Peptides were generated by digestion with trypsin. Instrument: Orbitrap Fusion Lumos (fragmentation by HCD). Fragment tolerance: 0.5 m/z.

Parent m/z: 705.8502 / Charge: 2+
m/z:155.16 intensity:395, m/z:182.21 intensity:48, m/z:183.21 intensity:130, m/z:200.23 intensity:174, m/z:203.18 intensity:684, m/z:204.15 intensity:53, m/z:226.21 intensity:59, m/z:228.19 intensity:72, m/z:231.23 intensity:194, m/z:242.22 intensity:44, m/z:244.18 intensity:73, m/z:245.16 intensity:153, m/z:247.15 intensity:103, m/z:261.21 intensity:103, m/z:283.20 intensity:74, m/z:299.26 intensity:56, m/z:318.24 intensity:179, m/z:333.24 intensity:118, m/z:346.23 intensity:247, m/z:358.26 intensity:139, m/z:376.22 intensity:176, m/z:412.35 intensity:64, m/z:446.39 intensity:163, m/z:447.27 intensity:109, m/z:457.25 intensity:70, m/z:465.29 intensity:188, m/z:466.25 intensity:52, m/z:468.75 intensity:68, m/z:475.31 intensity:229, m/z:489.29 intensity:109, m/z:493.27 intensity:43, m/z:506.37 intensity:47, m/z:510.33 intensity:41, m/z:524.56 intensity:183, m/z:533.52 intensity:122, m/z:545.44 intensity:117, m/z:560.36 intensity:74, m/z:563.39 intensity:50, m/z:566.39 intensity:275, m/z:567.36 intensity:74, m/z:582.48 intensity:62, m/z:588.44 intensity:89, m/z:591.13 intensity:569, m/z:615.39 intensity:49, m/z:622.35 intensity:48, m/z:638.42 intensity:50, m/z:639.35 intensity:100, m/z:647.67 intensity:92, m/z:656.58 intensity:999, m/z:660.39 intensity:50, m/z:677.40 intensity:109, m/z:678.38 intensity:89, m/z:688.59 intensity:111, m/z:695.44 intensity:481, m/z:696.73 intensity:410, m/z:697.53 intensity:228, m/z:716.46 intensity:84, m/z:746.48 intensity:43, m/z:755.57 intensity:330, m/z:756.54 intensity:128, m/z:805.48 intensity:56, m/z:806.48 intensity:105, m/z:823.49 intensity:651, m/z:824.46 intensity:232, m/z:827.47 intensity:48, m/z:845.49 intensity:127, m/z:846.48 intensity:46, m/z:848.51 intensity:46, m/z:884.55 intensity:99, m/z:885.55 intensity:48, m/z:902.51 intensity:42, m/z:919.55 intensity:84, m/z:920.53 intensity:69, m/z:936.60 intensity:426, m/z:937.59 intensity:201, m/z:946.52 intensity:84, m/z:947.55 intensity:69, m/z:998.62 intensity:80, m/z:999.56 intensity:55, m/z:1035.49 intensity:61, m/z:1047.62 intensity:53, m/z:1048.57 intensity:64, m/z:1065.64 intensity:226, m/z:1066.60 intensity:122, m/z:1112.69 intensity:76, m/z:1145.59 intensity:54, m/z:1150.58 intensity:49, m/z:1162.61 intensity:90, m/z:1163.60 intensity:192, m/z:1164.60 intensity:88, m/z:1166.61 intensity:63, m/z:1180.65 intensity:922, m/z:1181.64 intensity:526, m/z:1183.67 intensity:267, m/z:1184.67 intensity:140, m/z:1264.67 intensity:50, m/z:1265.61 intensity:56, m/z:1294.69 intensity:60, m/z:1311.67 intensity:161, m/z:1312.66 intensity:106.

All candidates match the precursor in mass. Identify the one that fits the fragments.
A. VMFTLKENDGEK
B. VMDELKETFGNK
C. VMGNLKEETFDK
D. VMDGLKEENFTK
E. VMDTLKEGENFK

VMDELKETFGNK (B). Number of matched b and y ions: 9 for A, 25 for B, 8 for C, 13 for D and 12 for E.

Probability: 0.99
Ion assignments:
- 261.21: y2
- 465.29: y4
- 566.39: y5
- 695.44: y6
- 823.49: y7
- 412.35: y7^2+
- 936.60: y8
- 1065.64: y9
- 533.52: y9^2+
- 1180.65: y10
- 591.13: y10^2+
- 1311.67: y11
- 656.58: y11^2+
- 231.23: b2
- 346.23: b3
- 475.31: b4
- 588.44: b5
- 716.46: b6
- 845.49: b7
- 946.52: b8
- 1150.58: b10
- 1264.67: b11
- 244.18: y2-NH3
- 677.40: y6-H2O
- 805.48: y7-H2O
- 806.48: y7-NH3
- 919.55: y8-NH3
- 1047.62: y9-H2O
- 1048.57: y9-NH3
- 1162.61: y10-H2O
- 1163.60: y10-NH3
- 1294.69: y11-NH3
- 457.25: b4-H2O
- 827.47: b7-H2O
- 203.18: a2
- 560.36: a5
- 318.24: y3 or a3
- 696.73: precursor-H2O^2+
- 466.25: y4 M+1
- 567.36: y5 M+1
- 824.46: y7 M+1
- 846.48: b7 M+1
- 937.59: y8 M+1
- 1066.60: y9 M+1
- 1164.60: y10-NH3 M+1
- 1181.64: y10 M+1
- 1312.66: y11 M+1